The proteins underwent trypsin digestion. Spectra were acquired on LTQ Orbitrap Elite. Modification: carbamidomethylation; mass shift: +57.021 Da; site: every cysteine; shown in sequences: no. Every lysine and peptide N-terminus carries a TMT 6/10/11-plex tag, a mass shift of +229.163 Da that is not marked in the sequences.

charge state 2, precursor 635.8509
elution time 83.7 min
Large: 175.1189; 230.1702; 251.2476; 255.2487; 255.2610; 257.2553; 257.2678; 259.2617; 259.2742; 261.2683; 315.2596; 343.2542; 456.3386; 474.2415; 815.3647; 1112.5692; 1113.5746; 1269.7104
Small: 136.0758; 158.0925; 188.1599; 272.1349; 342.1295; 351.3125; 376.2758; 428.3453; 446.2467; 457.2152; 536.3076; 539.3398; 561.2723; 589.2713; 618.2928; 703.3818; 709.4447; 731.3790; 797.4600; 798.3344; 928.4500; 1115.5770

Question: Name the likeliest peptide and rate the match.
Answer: {"LIPEDNANR": 0.99}

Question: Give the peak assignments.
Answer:
- 230.1702: cleaved tag
- 343.2542: b1
- 456.3386: b2
- 474.2415: y4
- 815.3647: y7
- 315.2596: a1
- 175.1189: y1
- 928.4500: y8
- 797.4600: b5
- 272.1349: y2-NH3
- 589.2713: y5
- 798.3344: y7-NH3
- 158.0925: y1-NH3
- 342.1295: int PED
- 457.2152: y4-NH3
- 428.3453: a2

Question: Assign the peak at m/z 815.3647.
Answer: For m/z 815.3647, the assignment is y7: the last 7 residues (PEDNANR), charge 1+.